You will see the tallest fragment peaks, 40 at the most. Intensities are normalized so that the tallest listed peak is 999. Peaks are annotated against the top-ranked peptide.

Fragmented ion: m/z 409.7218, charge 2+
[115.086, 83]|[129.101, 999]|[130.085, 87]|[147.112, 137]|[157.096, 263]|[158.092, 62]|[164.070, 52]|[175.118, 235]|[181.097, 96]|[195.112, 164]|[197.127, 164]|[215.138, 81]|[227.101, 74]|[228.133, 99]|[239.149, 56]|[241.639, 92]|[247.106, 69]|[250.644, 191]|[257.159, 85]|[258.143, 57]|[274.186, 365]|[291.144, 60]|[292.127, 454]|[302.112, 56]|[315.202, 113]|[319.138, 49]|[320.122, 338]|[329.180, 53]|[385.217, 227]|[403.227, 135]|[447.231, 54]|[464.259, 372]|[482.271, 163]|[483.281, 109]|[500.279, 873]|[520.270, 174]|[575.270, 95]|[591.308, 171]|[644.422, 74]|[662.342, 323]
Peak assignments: 147.112 -> y1+ +K; 520.270 -> y5+; 591.308 -> y6+ +A; 662.342 -> y7+ +A; 157.096 -> b2+ +GV; 228.133 -> b3+ +A; 130.085 -> y1-NH3+; 257.159 -> y2-H2O+; 258.143 -> y2-NH3+; 329.180 -> y3-NH3+; 129.101 -> a2+
Assignment: GVAASSAQK
Chance of being right: 90%
Formula: C33H59N11O13
Calculated mass: 817.4294 Da
Intensity explained: 33%
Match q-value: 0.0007
Protein: ATP-dependent RNA helicase DDX55 (DDX55, Q8NHQ9)
Residues: 229-237
Taxon: Homo sapiens
Precursor neutral mass: 817.429 Da
Order not shown by the fragments: G1-V2, S5-Q8

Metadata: Sample: Homo sapiens. Experimental condition: strain: A549; material: cell lysate immunoprecipitate; extract: anti-FLAG immunoprecipitation. The protein sample was treated with trypsin for digestion. Fragment spectra were generated by HCD and measured on Orbitrap Exploris 480.